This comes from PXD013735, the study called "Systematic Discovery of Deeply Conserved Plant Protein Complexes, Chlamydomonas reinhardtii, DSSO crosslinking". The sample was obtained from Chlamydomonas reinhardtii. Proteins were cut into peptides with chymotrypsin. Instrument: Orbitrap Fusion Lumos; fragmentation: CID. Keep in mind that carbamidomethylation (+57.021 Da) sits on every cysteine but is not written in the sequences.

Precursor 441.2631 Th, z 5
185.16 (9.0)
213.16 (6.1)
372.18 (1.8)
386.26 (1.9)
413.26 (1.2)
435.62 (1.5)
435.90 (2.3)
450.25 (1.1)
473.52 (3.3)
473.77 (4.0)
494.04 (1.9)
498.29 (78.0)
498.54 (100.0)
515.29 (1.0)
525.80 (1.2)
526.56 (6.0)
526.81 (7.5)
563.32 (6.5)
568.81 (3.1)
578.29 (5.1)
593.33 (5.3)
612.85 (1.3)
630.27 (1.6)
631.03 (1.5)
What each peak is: a2 at 185.16, b2 at 213.16, y17+++ at 593.33, y9-NH3++ at 473.77, y18+++ at 631.03, y10++ at 525.80
Putative peptide: VIVINADKVTVSGKKPAAKTY
Conf.: 60%
Competing matches: n/a
Measured neutral mass: 2201.279 Da